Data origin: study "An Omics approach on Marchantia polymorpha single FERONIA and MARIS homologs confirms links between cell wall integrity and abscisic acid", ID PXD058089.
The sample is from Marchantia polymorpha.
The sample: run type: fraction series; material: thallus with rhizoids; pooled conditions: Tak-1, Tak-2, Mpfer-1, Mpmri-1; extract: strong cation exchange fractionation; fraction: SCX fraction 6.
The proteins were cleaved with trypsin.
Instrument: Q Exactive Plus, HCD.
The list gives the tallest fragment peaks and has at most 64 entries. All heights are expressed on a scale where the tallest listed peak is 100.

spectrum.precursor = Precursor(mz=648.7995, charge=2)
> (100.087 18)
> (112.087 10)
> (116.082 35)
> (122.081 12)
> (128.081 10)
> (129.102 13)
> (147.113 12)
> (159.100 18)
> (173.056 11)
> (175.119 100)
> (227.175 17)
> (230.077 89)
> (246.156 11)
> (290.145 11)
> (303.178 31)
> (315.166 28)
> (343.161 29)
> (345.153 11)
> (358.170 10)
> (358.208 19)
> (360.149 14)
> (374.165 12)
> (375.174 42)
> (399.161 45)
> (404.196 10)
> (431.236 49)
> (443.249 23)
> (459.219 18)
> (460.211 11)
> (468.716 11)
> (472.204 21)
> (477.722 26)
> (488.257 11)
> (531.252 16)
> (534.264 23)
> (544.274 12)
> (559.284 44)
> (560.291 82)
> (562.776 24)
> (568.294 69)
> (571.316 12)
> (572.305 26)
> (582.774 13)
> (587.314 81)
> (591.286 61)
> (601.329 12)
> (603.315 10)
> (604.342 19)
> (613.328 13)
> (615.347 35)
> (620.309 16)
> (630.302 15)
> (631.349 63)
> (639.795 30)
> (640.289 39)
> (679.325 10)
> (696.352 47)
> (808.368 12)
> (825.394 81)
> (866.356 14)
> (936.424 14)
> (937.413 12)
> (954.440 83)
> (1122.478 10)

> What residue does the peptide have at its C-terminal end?
R (arginine).

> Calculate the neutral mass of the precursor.
Mass (neutral) 1295.584 Da, computed as (m/z − 1.00728) × 2.

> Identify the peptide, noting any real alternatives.
DGGLEEQHQQR [almost certain, 99%]

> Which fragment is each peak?
112.087 (Imm-R-NH3); 173.056 (b2); 175.119 (y1); 230.077 (b3); 303.178 (y2); 315.166 (a4); 343.161 (b4); 404.196 (y6-H2O^2+); 431.236 (y3); 468.716 (y7-H2O^2+); 472.204 (b5); 477.722 (y7^2+); 534.264 (y8^2+); 562.776 (y9^2+); 568.294 (y4); 582.774 (y10-NH3^2+); 591.286 (y10^2+); 639.795 (prec-H2O^2+); 640.289 (prec-NH3^2+); 679.325 (y5-NH3); 696.352 (y5); 808.368 (y6-NH3); 825.394 (y6); 866.356 (b8); 936.424 (y7-H2O); 937.413 (y7-NH3); 954.440 (y7); 1122.478 (b10)

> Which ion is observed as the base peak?
m/z 175.119 is assigned as y1, that is, the last residue (R), charge 1+.